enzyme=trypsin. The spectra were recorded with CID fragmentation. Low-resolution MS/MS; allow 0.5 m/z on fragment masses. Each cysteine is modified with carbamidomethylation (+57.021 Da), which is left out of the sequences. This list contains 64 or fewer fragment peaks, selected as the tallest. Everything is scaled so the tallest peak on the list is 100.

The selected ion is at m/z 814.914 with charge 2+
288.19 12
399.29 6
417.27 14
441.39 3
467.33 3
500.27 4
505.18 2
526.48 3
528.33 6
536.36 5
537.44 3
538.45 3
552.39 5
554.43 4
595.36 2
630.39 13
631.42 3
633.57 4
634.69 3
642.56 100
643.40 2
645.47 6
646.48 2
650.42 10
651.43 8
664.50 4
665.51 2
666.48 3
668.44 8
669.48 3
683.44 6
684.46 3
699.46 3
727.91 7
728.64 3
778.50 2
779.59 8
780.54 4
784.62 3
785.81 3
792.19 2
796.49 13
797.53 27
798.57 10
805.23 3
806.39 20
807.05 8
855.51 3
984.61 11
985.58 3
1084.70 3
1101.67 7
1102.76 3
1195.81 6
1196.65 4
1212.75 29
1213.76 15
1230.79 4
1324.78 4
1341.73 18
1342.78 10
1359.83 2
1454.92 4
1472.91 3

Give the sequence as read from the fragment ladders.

The precursor at m/z 814.914, charge 2+, has a neutral mass of 1627.813 Da.

We read the y series from the C-terminus, starting from water plus a proton (19.018):
y2 288.19: +269.17 = tentatively L/I + R, order unknown
y3 417.27: +129.08 = E
y5 645.47: +228.20 = tentatively D + L/I, or E + V, or M + P, or N + N, order unknown
y? 1101.67: +456.20 = residues not identified by this step
y? 1230.79: +129.12 = E
y? 1359.83: +129.04 = E
y? 1472.91: +113.08 = L/I
From the final y ion to the full peptide (MH+): 155.91 = R

Reading the b ions from the N-terminus, with a proton (1.007) as the start:
b? 528.33: +527.32 = residues not identified by this step
b? 784.62: +256.29 = a mass that would fit K/Q + K/Q
b? 855.51: +70.89 = A
b? 984.61: +129.10 = E
b? 1212.75: +228.14 = tentatively D + L/I, or E + V, or M + P, or N + N, order unknown
b? 1341.73: +128.98 = E
Beyond the last b ion, up to the whole peptide (MH+, less water): 269.08 = tentatively L/I + R, order unknown

Combined: RLEE(256.29 Da)AE(228.14 Da)E(269.17 Da). These steps give only the mass of each gap. L stands for leucine or isoleucine, which have the same mass.

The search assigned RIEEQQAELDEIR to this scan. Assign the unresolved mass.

256.29: QQ, 256.117 by calculation
228.14: LD, 228.111 by calculation
269.17: IR, 269.185 by calculation
The whole peptide comes to 1627.817 Da, against 1627.813 measured.

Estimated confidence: firm
Ion assignments: b10 1212.75, b11 1341.73, b10 isotope 1213.76, y3 417.27, y2 288.19, b8 984.61, b11 isotope 1342.78, y9 1101.67, y5 645.47, b4 528.33, y10 1230.79, b11-NH3 1324.78, b8 isotope 985.58, y9 isotope 1102.76, y9-NH3 1084.70, b6 784.62, b7 855.51, y12 1472.91, y5 isotope 646.48, y11 1359.83